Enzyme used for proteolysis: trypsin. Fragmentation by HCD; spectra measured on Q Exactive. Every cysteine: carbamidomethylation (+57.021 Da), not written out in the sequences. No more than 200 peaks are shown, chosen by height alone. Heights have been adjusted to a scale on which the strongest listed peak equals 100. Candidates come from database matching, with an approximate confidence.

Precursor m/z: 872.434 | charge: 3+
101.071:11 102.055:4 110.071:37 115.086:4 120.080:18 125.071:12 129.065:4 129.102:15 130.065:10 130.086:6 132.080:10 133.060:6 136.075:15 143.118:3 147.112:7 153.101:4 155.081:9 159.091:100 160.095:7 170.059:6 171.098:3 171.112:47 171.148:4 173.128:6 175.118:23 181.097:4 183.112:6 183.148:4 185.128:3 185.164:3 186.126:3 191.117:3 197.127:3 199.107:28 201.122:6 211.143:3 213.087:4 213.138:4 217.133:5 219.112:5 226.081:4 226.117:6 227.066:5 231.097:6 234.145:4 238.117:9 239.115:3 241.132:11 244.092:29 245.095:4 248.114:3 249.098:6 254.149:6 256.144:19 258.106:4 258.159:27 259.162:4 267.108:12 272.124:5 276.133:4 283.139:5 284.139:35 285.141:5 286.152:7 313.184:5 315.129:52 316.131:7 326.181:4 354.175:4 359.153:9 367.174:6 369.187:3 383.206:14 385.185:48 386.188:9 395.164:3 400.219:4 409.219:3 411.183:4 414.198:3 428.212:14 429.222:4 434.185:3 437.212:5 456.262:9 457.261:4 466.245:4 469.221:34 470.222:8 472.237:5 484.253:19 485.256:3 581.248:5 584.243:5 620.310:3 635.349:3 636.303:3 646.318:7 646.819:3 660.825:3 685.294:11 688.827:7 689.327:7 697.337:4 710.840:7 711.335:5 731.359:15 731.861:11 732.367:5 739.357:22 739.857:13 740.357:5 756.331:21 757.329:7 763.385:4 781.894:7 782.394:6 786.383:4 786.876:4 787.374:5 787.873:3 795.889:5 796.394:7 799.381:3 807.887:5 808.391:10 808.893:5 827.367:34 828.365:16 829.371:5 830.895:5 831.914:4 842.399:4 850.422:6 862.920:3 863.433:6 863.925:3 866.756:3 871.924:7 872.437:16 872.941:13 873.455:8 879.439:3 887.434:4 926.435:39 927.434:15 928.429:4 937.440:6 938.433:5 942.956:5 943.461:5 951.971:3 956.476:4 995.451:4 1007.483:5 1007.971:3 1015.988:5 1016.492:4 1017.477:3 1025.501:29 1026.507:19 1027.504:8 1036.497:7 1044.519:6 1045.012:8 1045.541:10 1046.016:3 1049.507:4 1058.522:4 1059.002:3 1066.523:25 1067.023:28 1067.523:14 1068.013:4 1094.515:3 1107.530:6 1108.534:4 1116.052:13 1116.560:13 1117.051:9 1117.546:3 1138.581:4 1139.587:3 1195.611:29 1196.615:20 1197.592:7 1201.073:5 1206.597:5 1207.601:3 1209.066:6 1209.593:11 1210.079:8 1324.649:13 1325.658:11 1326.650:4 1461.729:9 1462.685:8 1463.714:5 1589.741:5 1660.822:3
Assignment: TPWVTEQLAQHEGIVVAATDYMR, probability 99%
Calculated monoisotopic mass: 2614.2850 Da
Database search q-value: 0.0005
Peak identities:
immonium Q	101.071
immonium E	102.055
immonium H	110.071
immonium Y	136.075
immonium W	159.091
immonium W M+1	160.095
a2	171.112
internal VT-CO	173.128
y1	175.118
b2-H2O	181.097
internal VT-H2O	183.112
internal LA	185.128
b2	199.107
internal VT	201.122
internal TE-H2O	213.087
internal TE	231.097
internal HE-CO	239.115
internal HE-H2O	249.098
internal PW-CO	256.144
internal EQ	258.106
internal WV-CO	258.159
internal WV-CO M+1	259.162
internal HE	267.108
internal PW	284.139
internal PW M+1	285.141
internal WV	286.152
internal QLA	313.184
internal TEQ	359.153
b3-H2O	367.174
internal PWV	383.206
b3	385.185
b3 M+1	386.188
internal QHE	395.164
internal HEGI	437.212
b4-H2O	466.245
y3	469.221
y3 M+1	470.222
internal TEQL	472.237
b4	484.253
b4 M+1	485.256
y4	584.243
b11^2+	646.318
b11^2+ M+1	646.819
y5	685.294
b12^2+	710.840
b12^2+ M+1	711.335
y13^2+	731.359
y13^2+ M+1	731.861
y13^2+ M+2	732.367
b13^2+	739.357
b13^2+ M+1	739.857
b13^2+ M+2	740.357
y6	756.331
y6 M+1	757.329
y14-H2O^2+	786.383
y14-NH3^2+	786.876
b14-NH3^2+	787.374
b14-NH3^2+ M+1	787.873
b14^2+	795.889
b14^2+ M+1	796.394
y7	827.367
y7 M+1	828.365
y7 M+2	829.371
y15^2+	830.895
b7	842.399
prec-NH3^3+	866.756
prec^3+	872.437
y16^2+	887.434
y8	926.435
y8 M+1	927.434
y17-NH3^2+	942.956
y17-NH3^2+ M+1	943.461
y9-H2O	1007.483
y18^2+	1015.988
y18^2+ M+1	1016.492
y9	1025.501
y9 M+1	1026.507
y9 M+2	1027.504
y19^2+	1066.523
y19^2+ M+1	1067.023
y19^2+ M+2	1067.523
y20-NH3^2+	1107.530
y20^2+	1116.052
y20^2+ M+1	1116.560
y10	1138.581
y10 M+1	1139.587
y11	1195.611
y11 M+1	1196.615
y12	1324.649
y12 M+1	1325.658
y13	1461.729
y14	1589.741
y15	1660.822